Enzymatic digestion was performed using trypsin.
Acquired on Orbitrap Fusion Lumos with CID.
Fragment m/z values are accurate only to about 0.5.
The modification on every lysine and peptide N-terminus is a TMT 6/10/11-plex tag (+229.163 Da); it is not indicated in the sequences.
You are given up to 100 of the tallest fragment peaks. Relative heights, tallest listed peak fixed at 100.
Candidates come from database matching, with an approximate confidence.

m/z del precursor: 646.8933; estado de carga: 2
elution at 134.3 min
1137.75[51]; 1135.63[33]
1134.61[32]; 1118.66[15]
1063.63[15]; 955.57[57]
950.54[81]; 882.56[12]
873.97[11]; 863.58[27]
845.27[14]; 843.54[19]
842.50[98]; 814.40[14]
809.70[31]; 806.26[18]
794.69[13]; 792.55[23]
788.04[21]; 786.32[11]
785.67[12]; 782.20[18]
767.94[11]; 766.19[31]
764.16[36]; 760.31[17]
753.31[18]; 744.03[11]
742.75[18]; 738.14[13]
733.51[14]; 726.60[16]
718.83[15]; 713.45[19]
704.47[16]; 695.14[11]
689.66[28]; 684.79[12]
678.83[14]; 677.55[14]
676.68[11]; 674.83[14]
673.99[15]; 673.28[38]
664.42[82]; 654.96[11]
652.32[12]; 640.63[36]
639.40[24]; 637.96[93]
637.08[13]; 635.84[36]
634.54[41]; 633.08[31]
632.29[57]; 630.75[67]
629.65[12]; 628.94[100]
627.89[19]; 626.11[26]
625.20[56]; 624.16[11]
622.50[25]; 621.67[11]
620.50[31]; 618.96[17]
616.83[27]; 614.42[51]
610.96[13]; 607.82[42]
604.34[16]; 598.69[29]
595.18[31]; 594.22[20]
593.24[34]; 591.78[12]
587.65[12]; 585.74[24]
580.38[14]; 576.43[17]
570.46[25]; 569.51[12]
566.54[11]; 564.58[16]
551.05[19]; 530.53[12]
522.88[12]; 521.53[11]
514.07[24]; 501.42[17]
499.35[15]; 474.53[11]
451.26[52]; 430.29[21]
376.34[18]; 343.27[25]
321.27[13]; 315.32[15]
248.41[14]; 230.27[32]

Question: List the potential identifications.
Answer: {"LSALVEIYR": "confident"}

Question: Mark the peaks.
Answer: 451.26 y3 +IYR | 580.38 y4 +E | 792.55 y6 +LV | 863.58 y7 +A | 950.54 y8 +S | 343.27 b1 +L | 430.29 b2 +S | 501.42 b3 +A | 614.42 b4 +L | 713.45 b5 +V | 842.50 b6 +E | 955.57 b7 +I | 1118.66 b8 +Y | 315.32 a1 | 637.96 precursor-H2O²⁺ | 843.54 b6 13C

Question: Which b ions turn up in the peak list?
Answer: b1, b2, b3, b4, b5, b6, b7 and b8.